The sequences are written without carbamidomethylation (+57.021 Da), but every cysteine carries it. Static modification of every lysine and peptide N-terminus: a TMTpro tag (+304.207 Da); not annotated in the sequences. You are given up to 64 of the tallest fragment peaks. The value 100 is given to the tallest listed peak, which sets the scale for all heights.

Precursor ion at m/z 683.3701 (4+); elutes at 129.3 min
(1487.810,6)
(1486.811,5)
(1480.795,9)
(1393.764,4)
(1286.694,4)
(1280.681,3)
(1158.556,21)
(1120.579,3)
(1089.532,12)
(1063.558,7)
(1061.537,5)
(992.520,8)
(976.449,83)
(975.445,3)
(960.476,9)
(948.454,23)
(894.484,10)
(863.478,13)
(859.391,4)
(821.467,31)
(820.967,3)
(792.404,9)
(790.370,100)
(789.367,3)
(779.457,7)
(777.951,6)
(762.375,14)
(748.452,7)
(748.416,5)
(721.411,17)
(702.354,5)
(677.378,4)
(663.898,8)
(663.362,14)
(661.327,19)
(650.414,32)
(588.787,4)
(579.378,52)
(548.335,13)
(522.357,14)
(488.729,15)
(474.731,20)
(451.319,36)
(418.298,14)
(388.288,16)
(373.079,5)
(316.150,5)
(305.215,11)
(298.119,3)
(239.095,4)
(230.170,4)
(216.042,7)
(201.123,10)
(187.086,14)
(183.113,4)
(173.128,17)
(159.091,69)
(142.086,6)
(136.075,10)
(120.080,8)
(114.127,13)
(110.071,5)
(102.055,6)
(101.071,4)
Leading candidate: LY[Phospho]EWISIDKDEAGAK
Probability correct: 0.99
Molecular formula: C103[13C]21H196N21[15N]6O38P
Explained intensity: 77%
Bond coverage: 14 of 14
Order not fixed by the main ion series: none
Annotated peaks:
102.055  immonium E
136.075  immonium Y
159.091  immonium W
173.128  internal IS-CO
183.113  internal IS-H2O
201.123  internal IS
216.042  immonium Y(ph)
305.215  cleaved tag
316.150  internal SID
373.079  internal Y[Phospho]E
418.298  b(1)
451.319  y(1)
522.357  y(2)
548.335  internal DK
579.378  y(3)
650.414  y(4)
661.327  b(2)
663.362  internal DKD
663.898  y(7)²⁺
677.378  internal KDE
721.411  y(8)²⁺
748.416  internal KDEA
748.452  internal SIDK
762.375  a(3)
777.951  y(9)²⁺
779.457  y(5)
790.370  b(3)
792.404  internal DKDE
821.467  y(10)²⁺
894.484  y(6)
948.454  a(4)
976.449  b(4)
1061.537  a(5)
1089.532  b(5)
1158.556  b(6)-H2O

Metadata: The analysed material came from Homo sapiens. Experimental condition: strain: SW1990; material: pancreatic cancer cells. Protein cleavage by trypsin. Fragmentation was carried out by HCD, with Orbitrap Exploris 480 as the instrument.